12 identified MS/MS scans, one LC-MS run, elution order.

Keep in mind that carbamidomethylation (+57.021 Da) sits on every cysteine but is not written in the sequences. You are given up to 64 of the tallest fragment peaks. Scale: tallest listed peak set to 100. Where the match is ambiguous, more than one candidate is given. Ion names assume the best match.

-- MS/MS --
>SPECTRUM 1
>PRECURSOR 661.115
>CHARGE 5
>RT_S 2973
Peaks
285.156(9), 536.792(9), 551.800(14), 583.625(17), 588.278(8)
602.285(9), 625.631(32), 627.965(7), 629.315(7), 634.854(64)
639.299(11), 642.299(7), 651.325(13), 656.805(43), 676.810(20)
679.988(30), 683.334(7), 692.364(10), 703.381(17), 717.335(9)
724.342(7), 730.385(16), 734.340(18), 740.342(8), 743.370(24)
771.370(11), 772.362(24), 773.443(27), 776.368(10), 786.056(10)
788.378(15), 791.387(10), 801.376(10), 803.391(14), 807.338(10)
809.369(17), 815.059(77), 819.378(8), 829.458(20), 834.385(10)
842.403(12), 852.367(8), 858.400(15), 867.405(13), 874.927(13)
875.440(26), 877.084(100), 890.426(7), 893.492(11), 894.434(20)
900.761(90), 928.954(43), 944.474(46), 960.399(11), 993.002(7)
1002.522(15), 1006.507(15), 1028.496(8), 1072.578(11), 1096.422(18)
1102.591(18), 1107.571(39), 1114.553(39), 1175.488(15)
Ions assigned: 285.156 b3; 536.792 y10 2+; 602.285 b6; 634.854 y12 2+; 692.364 y13 2+; 730.385 y7; 743.370 y22 3+; 786.056 y23 3+; 809.369 b17 2+; 815.059 y24 3+; 829.458 y8; 877.084 y26 3+; 900.761 y27 3+; 928.954 y18 2+; 944.474 y9; 993.002 y19 2+; 1072.578 y10; 1114.553 y22 2+
Best match: NAVSTEAGESQGDAKGDETADPVKDVGGRPSEK, 90%

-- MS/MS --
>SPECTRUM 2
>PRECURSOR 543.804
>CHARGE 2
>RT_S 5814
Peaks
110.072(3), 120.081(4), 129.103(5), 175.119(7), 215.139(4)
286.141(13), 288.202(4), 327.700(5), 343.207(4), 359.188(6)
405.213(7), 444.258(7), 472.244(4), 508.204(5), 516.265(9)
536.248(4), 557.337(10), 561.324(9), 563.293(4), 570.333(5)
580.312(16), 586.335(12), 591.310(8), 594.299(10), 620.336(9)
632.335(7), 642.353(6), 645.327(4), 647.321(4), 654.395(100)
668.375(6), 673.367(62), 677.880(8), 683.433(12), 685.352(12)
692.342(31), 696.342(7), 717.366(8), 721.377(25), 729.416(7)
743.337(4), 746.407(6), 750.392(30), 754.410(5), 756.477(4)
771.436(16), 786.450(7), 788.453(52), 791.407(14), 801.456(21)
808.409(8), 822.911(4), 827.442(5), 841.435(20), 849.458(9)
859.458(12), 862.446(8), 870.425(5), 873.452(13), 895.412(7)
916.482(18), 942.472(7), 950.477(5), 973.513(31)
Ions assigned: 120.081 F immonium; 175.119 y1; 286.141 b3; 327.700 y6 2+; 343.207 y3; 444.258 y4; 557.337 y5; 654.395 y6; 801.456 y7; 841.435 b8; 916.482 y8; 973.513 y9
Best match: LGDFPLTPAR, 99%

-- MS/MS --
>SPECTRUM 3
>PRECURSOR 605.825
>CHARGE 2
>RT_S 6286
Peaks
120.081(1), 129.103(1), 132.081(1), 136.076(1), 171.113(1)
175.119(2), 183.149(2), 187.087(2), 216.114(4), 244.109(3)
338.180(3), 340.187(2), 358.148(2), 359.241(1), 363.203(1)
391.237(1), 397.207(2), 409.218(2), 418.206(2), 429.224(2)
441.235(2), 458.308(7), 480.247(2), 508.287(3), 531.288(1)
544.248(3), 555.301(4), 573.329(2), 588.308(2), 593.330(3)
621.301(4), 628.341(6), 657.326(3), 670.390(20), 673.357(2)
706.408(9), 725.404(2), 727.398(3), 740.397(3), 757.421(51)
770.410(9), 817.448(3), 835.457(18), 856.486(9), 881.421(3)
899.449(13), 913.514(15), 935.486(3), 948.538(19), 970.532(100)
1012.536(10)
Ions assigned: 129.103 y1-H2O; 136.076 Y immonium; 171.113 a2; 397.207 y3; 441.235 b4; 480.247 y4-CH4SO; 544.248 y4; 555.301 y9 2+; 593.330 y5-CH4SO; 657.326 y5; 706.408 y6-CH4SO; 770.410 y6; 835.457 y7-CH4SO; 899.449 y7; 948.538 y8-CH4SO; 1012.536 y8
Best match: TPLEIIM(+15.99)YSK, 90%

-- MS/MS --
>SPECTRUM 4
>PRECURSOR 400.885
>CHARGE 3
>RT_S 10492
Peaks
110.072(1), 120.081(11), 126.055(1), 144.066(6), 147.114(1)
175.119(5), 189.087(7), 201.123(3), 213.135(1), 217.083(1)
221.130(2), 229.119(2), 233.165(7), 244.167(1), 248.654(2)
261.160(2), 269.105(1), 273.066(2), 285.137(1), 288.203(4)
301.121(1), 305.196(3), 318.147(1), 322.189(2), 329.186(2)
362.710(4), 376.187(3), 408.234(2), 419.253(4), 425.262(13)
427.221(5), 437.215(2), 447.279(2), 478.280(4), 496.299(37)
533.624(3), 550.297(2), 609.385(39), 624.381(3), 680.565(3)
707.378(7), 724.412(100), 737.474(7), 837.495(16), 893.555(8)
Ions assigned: 110.072 H immonium; 120.081 F immonium; 175.119 y1; 189.087 a2; 201.123 internal LD-CO; 213.135 y3 2+; 217.083 b2; 229.119 internal LD; 233.165 internal FL-CO; 248.654 y4 2+; 261.160 internal FL; 288.203 y2; 305.196 y5 2+; 322.189 internal LAH; 362.710 y6 2+; 376.187 internal FLD; 408.234 y3-NH3; 419.253 y7 2+; 425.262 y3; 437.215 internal DLAH; 496.299 y4; 609.385 y5; 707.378 y6-NH3; 724.412 y6; 837.495 y7
Best match: DTFLDLAHLR, 99%

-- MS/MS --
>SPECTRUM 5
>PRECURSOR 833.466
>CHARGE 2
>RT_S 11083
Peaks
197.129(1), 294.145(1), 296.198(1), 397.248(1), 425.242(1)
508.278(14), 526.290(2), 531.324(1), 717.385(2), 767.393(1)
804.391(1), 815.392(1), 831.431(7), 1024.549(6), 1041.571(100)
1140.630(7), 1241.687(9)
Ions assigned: 197.129 internal VP; 294.145 b3-H2O; 397.248 a4; 425.242 b4; 508.278 b5-H2O; 526.290 b5; 531.324 y5; 717.385 y7; 831.431 y8; 1024.549 y10-NH3; 1041.571 y10; 1140.630 y11; 1241.687 y12
Best match: (-17.03)-QTVITVPLNGEGVSIR, 90%

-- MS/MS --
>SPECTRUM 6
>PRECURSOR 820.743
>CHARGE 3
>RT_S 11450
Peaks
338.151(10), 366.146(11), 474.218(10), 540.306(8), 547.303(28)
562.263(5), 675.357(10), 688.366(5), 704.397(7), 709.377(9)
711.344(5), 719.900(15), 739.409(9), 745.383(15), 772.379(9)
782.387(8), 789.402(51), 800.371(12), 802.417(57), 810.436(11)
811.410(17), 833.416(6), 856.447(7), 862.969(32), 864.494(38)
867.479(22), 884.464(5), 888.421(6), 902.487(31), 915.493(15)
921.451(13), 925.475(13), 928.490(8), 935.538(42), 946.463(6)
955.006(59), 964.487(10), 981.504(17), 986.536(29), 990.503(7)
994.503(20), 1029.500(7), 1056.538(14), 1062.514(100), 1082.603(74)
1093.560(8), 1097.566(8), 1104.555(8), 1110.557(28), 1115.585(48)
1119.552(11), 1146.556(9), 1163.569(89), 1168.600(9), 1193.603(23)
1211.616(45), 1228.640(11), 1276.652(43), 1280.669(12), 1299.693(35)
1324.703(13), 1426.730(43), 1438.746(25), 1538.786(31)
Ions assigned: 739.409 y6; 810.436 y7; 867.479 y8; 925.475 y17 2+; 964.487 y9-NH3; 981.504 y9; 990.503 y18-NH3 2+; 1110.557 y10; 1193.603 y11-H2O; 1211.616 y11; 1538.786 y14
Best match: SASFAM(+15.99)PTILDVTENGADNIHLK, 90%

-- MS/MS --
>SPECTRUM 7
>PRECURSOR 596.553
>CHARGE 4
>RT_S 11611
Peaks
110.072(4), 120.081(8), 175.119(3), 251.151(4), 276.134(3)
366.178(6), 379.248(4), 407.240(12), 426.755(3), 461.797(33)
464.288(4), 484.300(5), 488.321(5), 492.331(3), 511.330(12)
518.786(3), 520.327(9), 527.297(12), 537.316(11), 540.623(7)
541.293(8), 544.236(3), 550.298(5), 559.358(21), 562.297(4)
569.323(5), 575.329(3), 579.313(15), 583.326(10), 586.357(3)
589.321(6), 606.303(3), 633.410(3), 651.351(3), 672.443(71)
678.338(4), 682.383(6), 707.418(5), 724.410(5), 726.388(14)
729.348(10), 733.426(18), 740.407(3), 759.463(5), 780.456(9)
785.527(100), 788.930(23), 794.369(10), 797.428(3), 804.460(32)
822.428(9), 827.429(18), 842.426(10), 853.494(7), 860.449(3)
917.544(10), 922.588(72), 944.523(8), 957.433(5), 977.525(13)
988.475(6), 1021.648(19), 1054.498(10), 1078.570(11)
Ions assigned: 110.072 H immonium; 120.081 F immonium; 366.178 b3; 464.288 y4; 562.297 b5-H2O; 579.313 y5; 726.388 y6; 729.348 b12 2+; 827.429 y7
Best match: VEHLTFDTEKQEVTFDFLGK, 90%
Likely interfering peptide: AGFLAFTQLPK [z=2] - 276.134 b3; 586.357 y5; 733.426 y6; 804.460 y7; 917.544 y8

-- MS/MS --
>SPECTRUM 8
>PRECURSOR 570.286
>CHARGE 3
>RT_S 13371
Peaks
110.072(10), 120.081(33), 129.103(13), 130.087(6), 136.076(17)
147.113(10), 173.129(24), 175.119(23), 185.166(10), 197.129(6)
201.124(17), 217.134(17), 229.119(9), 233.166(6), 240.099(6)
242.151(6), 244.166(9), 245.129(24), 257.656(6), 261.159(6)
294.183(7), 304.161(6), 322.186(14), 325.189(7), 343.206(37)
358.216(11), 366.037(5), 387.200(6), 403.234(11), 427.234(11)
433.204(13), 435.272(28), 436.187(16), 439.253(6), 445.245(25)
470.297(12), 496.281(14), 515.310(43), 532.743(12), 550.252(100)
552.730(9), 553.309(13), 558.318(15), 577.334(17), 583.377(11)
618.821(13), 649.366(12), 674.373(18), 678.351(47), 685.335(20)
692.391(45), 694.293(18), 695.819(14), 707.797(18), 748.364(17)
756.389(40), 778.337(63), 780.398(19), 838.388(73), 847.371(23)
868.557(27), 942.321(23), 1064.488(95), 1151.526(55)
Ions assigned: 120.081 F immonium; 173.129 a2; 175.119 y1; 201.124 b2; 322.186 y2; 427.234 b4-H2O; 435.272 y3; 445.245 b4; 532.743 y8 2+; 558.318 b5; 678.351 y5; 838.388 y6; 1064.488 y8; 1151.526 y9
Best match: SIPFISPECQDLFR, 99%

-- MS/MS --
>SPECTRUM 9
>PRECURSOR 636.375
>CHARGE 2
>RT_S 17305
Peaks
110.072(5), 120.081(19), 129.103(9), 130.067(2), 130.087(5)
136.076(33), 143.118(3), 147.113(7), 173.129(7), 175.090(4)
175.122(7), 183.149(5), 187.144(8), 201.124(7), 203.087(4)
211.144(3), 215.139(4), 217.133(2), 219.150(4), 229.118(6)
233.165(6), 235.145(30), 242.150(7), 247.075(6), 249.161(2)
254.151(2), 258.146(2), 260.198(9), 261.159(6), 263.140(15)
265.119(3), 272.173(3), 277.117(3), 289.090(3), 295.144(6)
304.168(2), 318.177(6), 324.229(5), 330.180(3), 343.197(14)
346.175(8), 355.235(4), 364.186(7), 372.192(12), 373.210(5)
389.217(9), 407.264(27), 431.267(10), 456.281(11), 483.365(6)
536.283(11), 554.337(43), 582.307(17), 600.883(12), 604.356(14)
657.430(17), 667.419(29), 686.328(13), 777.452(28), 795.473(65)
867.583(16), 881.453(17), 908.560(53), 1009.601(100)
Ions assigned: 120.081 F immonium; 129.103 y1-H2O; 130.087 y1-NH3; 136.076 Y immonium; 147.113 y1; 187.144 internal TI-CO; 215.139 internal TI; 233.165 internal LF-CO; 235.145 a2; 242.150 internal IQ; 260.198 y2; 261.159 internal LF; 263.140 b2; 265.119 internal YT; 295.144 internal FF; 343.197 internal TIQ; 346.175 b3-H2O; 355.235 internal IQL; 364.186 b3; 389.217 internal QLF; 407.264 y3; 456.281 internal TIQL; 536.283 internal QLFF; 554.337 y4; 667.419 y5; 795.473 y6; 908.560 y7; 1009.601 y8
Best match: VYTIQLFFLK, 99%

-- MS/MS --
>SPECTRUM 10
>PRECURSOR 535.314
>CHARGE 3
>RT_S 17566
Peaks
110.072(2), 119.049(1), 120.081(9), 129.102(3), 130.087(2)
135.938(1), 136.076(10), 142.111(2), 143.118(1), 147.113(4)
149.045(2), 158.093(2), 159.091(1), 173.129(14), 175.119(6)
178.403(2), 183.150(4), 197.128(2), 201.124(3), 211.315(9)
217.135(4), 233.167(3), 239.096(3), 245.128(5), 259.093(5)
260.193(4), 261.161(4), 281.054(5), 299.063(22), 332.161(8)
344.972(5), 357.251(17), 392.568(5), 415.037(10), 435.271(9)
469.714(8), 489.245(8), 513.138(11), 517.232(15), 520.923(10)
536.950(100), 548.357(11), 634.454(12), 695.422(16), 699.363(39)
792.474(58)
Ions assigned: 120.081 F immonium; 158.093 y1-NH3; 175.119 y1; 435.271 y3; 548.357 y4; 695.422 y5; 699.363 b7; 792.474 y6
Best match: KAAAIEDLPFIFLR, 90%

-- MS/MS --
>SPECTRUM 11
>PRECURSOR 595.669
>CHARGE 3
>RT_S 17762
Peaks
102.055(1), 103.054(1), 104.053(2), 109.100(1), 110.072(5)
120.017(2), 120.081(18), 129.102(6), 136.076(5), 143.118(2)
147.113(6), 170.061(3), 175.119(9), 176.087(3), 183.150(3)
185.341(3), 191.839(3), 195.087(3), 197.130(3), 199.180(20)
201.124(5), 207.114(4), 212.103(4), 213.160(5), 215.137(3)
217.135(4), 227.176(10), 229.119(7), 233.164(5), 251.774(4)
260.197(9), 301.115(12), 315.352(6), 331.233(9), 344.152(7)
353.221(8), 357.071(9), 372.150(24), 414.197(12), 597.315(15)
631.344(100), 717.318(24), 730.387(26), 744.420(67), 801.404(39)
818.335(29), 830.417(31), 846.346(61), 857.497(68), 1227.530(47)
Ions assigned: 102.055 E immonium; 104.053 M immonium; 129.102 y1-H2O; 147.113 y1; 199.180 a2; 227.176 b2; 260.197 y2; 301.115 internal AND; 331.233 y3; 372.150 internal ANDA; 414.197 internal LAND; 631.344 y6; 744.420 y7; 857.497 y8
Best match: LINEEVMVLLANDALK, 90%

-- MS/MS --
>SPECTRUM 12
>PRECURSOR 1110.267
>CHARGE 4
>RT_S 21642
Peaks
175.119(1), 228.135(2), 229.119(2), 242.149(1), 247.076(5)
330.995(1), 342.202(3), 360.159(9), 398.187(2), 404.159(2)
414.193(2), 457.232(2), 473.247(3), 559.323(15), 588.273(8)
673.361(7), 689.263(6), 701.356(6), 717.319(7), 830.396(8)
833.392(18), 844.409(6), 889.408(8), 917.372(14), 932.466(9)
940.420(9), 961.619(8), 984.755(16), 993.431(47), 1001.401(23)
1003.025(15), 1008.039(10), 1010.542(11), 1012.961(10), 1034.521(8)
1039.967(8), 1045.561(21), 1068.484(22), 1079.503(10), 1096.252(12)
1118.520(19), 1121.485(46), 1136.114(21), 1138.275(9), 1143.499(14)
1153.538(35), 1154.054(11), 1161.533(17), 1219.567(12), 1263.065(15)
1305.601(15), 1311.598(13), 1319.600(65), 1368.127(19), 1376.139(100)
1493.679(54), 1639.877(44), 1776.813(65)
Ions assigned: 175.119 y1; 228.135 internal QV; 229.119 internal DL; 242.149 internal LQ; 247.076 b2; 342.202 internal DLI; 360.159 b3; 404.159 internal NSMA; 457.232 internal DLID; 473.247 b4; 559.323 y5; 588.273 b5; 673.361 y6; 701.356 b6; 830.396 b7; 833.392 y7; 889.408 y15 2+; 993.431 y8; 1068.484 y18 2+; 1121.485 y9; 1143.499 b10-H2O; 1153.538 y20 2+; 1305.601 y11; 1319.600 y23 2+; 1376.139 y24 2+; 1493.679 y13
Best match: MDLIDLEDDTIDAQVLNSMAVTQEHFTSALQCCNPSSLR, 99%

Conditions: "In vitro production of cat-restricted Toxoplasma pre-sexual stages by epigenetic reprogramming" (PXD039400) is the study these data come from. Species listed for the study: Homo sapiens and Toxoplasma gondii RH. Recorded for this sample: strain: RH AP2XII-1 mAID / AP2XI-2 mAID; material: infected human foreskin fibroblast cells; genotype: AP2XII-1 and AP2XI-2 conditional double knockdown (auxin-inducible degron); treatment: indole-3-acetic acid (AP2 depletion); time: 48 h; medium: DMEM with 10% fetal bovine serum. Enzyme: trypsin. What were the spectra measured on? Q Exactive HF.